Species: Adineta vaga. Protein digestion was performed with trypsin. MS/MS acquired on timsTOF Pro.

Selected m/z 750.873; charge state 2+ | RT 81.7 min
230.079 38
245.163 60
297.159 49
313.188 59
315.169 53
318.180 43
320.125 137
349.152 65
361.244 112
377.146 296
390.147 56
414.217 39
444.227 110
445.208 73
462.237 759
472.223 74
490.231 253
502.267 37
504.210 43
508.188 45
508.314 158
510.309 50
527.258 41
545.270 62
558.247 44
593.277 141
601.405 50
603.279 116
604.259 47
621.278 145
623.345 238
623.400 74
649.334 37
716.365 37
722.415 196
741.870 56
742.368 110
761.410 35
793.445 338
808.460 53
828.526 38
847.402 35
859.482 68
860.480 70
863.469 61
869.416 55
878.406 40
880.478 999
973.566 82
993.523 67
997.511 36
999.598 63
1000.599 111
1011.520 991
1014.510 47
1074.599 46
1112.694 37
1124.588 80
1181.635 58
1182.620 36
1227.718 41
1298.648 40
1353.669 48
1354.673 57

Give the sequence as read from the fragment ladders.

The 2+ precursor ion, m/z 750.873, has neutral mass 1499.731 Da.

y series, reading in from the C-terminus, initial value water plus a proton (19.018):
y? 361.244: +342.226 = a stretch that the mass alone does not identify
y? 508.314: +147.070 = F
y? 623.345: +115.031 = D
y? 722.415: +99.070 = V
y? 793.445: +71.030 = A
y? 880.478: +87.033 = S
y? 1011.520: +131.042 = M
y? 1124.588: +113.068 = L/I
y? 1353.669: +229.081 = possibly D + N
Last y ion to whole peptide (MH+): 147.07 = F

b series from the N-terminal end, starting value H+ (1.007):
b? 320.125: +319.118 = a stretch that the mass alone does not identify
b? 377.146: +57.021 = G
b? 490.231: +113.085 = L/I
b? 621.278: +131.047 = M
b? 878.406: +257.128 = possibly A + W, or E + K

Given the precursor mass, the b ion at 320.125 and the y ion at 1353.669 break bonds that are 172.05 apart: possibly D + G

These steps get as far as F<gap 172.05>GLMSAVDF<gap 342.226>, leaving the gaps open. I and L are not distinguished.

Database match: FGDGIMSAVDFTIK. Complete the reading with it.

172.05: GD, 172.048 by calculation
342.226: TIK, 342.227 by calculation
Whole peptide: calculated 1499.733 Da, measured 1499.731.

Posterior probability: 99%
Labelled peaks:
ion	m/z
int GDG	230.08
b3	320.13
a4	349.15
y3	361.24
b4	377.15
a5	462.24
b5-18	472.22
b5	490.23
y4	508.31
a6	593.28
b6	621.28
y5	623.35
y6	722.42
precursor-18^2	741.87
precursor-17^2	742.37
y7	793.45
b9	878.41
y8	880.48
y9-18	993.52
y9	1011.52
y10	1124.59
y11	1181.64
y13	1353.67
y13 M+1	1354.67